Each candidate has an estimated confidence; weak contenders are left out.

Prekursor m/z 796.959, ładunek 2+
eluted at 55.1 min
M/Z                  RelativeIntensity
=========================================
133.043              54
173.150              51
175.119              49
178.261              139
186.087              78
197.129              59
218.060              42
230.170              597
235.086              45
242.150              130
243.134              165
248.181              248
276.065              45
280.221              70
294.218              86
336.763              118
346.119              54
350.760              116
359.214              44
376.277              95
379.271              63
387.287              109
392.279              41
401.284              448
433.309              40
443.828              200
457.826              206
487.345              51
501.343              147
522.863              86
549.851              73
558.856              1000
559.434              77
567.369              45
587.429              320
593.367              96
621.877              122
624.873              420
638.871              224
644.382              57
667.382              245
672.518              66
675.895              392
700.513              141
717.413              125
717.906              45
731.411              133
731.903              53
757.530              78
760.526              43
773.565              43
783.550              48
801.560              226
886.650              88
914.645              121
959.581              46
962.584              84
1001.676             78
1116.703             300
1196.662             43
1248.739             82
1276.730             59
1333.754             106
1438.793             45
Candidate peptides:
1) (tmt)-K(tmt)ITISDC(cam)GQL: high
PTMs: a TMT 6/10/11-plex tag on the N-terminus, a TMT 6/10/11-plex tag on K1 and carbamidomethylation on C7
Elemental formula: C63[13C]8H123N15[15N]2O21S
Backbone bonds with an ion: 9 of 9
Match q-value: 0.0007
Identified fragments: 133.043: imm. C(cam), 186.087: int. GQ, 218.060: int. C(cam)G, 230.170: cleaved tag, 242.150: y2-H2O, 243.134: y2-NH3, 276.065: int. DC(cam), 346.119: int. C(cam)GQ, 501.343: b5^2, 549.851: b6-H2O^2, 558.856: b6^2, 559.434: a1, 587.429: b1, 638.871: b7^2, 667.382: b8^2, 672.518: a2, 700.513: b2, 731.411: b9^2, 773.565: a3, 783.550: b3-H2O, 801.560: b3, 886.650: a4, 914.645: b4, 1001.676: b5, 1116.703: b6, 1248.739: a7, 1276.730: b7, 1333.754: b8

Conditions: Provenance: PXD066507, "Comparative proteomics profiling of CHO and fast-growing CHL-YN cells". organism=Cricetulus griseus. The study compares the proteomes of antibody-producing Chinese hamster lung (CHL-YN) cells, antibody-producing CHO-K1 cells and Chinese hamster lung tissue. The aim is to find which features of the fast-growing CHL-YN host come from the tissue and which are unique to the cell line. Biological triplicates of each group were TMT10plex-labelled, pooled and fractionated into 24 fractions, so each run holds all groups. Recorded for this sample: tmt channels: CHO-K1-IgG cells, CHL-YN-IgG cells, lung tissue (triplicates); fraction: 12. Proteins were proteolysed with trypsin. Run on Orbitrap Fusion Lumos, fragmented with HCD.